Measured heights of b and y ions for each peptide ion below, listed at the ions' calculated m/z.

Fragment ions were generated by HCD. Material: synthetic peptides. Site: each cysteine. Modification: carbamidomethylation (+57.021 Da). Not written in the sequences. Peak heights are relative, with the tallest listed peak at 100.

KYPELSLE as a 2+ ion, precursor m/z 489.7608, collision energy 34
148.060;100% <y1>
261.145;34% <y2>
292.166;8% <b2>
348.177;3% <y3>
359.692;2% <b6^2>
389.218;1% <b3>
461.261;1% <y4>
518.261;9% <b4>
631.345;10% <b5>
687.356;4% <y6>
718.377;21% <b6>
831.461;6% <b7>

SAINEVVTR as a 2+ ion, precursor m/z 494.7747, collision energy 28
159.076;22% <b2>
175.119;6% <y1>
237.655;1% <y4^2>
272.160;12% <b3>
276.167;11% <y2>
302.177;1% <y5^2>
359.198;3% <y6^2>
375.235;33% <y3>
386.203;3% <b4>
415.740;16% <y7^2>
451.259;1% <y8^2>
474.303;37% <y4>
515.246;4% <b5>
603.346;35% <y5>
614.314;1% <b6>
713.383;1% <b7>
717.389;100% <y6>
830.473;25% <y7>
901.510;1% <y8>

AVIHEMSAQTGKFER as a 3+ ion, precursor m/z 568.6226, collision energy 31
171.113;24% <b2>
175.119;15% <y1>
226.119;1% <y3^2>
284.197;4% <b3>
290.166;2% <y4^2>
304.162;4% <y2>
318.677;8% <y5^2>
369.201;14% <y6^2>
384.689;1% <b7^2>
421.256;10% <b4>
433.230;4% <y7^2>
451.230;28% <y3>
468.749;6% <y8^2>
484.237;3% <b9^2>
512.265;51% <y9^2>
534.761;2% <b10^2>
550.298;15% <b5>
577.785;30% <y10^2>
579.325;10% <y4>
636.346;42% <y5>
642.306;58% <y11^2>
681.339;9% <b6>
710.836;100% <y12^2>
737.394;49% <y6>
767.378;32% <y13^2>
768.371;18% <b7>
839.408;8% <b8>
865.453;13% <y7>
936.490;5% <y8>
967.467;7% <b9>
1023.522;13% <y9>
1154.562;14% <y10>
1283.605;11% <y11>

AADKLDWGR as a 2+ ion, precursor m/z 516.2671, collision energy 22
143.081;12% <b2>
175.119;7% <y1>
232.140;8% <y2>
258.108;13% <b3>
386.203;15% <b4>
387.716;47% <y6^2>
418.220;100% <y3>
445.230;95% <y7^2>
480.749;33% <y8^2>
499.287;28% <b5>
533.247;65% <y4>
614.314;90% <b6>
646.331;83% <y5>
774.426;12% <y6>
800.394;5% <b7>
889.453;17% <y7>

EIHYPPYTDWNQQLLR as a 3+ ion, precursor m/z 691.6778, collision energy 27
175.119;34% <y1>
243.134;10% <b2>
288.203;39% <y2>
320.658;5% <b5^2>
329.206;5% <y5^2>
369.184;25% <b6^2>
380.193;28% <b3>
386.227;6% <y6^2>
401.287;33% <y3>
450.716;4% <b7^2>
479.267;12% <y7^2>
501.240;6% <b8^2>
529.346;58% <y4>
536.780;4% <y8^2>
543.256;52% <b4>
558.753;15% <b9^2>
640.309;13% <b5>
657.404;71% <y5>
708.815;5% <b11^2>
765.889;11% <y12^2>
771.447;100% <y6>
772.844;6% <b12^2>
836.873;5% <b13^2>
900.425;29% <b7>
957.526;36% <y7>
1001.473;11% <b8>
1072.553;33% <y8>
1116.500;65% <b9>
1173.601;19% <y9>
1302.579;5% <b10>
1416.622;5% <b11>